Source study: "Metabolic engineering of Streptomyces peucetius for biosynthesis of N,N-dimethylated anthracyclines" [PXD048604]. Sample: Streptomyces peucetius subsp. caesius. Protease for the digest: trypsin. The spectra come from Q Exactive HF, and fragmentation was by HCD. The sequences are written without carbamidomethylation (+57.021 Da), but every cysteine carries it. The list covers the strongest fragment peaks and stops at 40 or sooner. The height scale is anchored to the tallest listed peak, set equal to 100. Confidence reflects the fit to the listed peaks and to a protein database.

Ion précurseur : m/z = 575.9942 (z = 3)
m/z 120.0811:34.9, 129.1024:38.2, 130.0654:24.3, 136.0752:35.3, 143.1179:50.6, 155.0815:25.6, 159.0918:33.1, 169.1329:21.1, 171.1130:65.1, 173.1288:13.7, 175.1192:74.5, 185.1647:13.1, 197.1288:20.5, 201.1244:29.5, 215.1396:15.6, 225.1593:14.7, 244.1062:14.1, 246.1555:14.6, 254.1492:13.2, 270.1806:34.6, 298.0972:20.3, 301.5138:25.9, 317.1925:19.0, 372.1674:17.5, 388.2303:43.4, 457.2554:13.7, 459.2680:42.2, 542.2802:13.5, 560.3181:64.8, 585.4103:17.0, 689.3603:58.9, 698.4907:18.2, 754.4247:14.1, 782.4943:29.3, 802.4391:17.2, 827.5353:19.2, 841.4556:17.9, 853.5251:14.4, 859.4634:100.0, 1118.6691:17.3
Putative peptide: VAVIGAGWIGLETAAAAR
How sure: 99%
PTMs: none; Theoretical neutral mass: 1724.9574 Da; Mass error: +2.0 ppm; Intensity explained: 58%; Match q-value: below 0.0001; Precursor neutral mass: 1724.961 Da
Interpreted peaks: 175.12 y1 +R, 246.16 y2 +A, 317.19 y3 +A, 388.23 y4 +A, 459.27 y5 +A, 560.32 y6 +T, 689.36 y7 +E, 802.44 y8 +L, 859.46 y9 +G, 171.11 b2 +VA, 270.18 b3 +V, 754.42 b8, 841.46 y9-H2O, 143.12 a2, 244.11 GW internal, 372.17 GAGW internal, 159.09 imm W